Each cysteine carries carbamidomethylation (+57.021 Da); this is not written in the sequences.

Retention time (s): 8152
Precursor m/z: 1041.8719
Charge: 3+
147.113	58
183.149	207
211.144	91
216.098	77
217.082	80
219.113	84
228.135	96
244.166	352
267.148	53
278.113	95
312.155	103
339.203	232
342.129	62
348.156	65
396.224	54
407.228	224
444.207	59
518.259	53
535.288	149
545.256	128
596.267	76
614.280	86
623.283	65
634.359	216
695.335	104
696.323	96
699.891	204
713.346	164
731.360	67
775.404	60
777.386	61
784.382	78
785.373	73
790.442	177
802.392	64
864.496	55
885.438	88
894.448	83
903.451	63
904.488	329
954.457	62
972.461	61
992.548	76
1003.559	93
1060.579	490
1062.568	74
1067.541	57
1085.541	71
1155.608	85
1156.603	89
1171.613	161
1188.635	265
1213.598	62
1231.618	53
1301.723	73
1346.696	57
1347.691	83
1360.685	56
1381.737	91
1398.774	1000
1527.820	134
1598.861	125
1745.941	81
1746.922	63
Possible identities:
- DTLNTSVATSIAGFFAEPIQGVNGVVQYPK, 99%
Mods: none
Molecular formula: C141H219N35O45
Bond coverage: 21 of 29
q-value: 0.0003
From protein: Alanine--glyoxylate aminotransferase 2, mitochondrial (Agxt2, Q64565)
Location: 269-298
Neutral mass: 3122.594 Da
Fragment assignments: 147.11 -> y1; 183.15 -> int(PI-CO); 211.14 -> int(PI); 216.10 -> int(NT); 217.08 -> b2; 219.11 -> int(FA); 228.14 -> int(LN); 244.17 -> y2; 312.16 -> b3-H2O; 339.20 -> int(PIQ); 348.16 -> int(FAE); 396.22 -> int(PIQG); 407.23 -> y3; 444.21 -> b4; 518.26 -> y4-NH3; 535.29 -> y4; 545.26 -> b5; 614.28 -> b6-H2O; 634.36 -> y5; 699.89 -> y13^2; 713.35 -> b7-H2O; 731.36 -> b7; 784.38 -> b8-H2O; 785.37 -> b8-NH3; 790.44 -> y7; 802.39 -> b8; 885.44 -> b9-H2O; 903.45 -> b9; 904.49 -> y8; 972.46 -> b10-H2O; 1003.56 -> y9; 1060.58 -> y10; 1085.54 -> b11-H2O; 1171.61 -> y11-NH3; 1188.64 -> y11; 1213.60 -> b13-H2O; 1231.62 -> b13; 1301.72 -> y12; 1360.69 -> b14-H2O; 1381.74 -> y13-NH3; 1398.77 -> y13; 1527.82 -> y14; 1598.86 -> y15

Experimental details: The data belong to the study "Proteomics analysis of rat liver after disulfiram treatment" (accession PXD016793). The sample was prepared from Rattus norvegicus. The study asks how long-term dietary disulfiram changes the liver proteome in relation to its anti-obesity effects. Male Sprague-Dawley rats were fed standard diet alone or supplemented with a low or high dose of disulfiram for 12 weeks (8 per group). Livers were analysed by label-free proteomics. Sample details: strain: Sprague-Dawley; material: liver; treatment: none (standard diet alone); dose: 0 mg/kg body weight; medium: standard diet; time: 12 weeks. Proteins were proteolysed with trypsin. These are HCD spectra acquired on Q Exactive.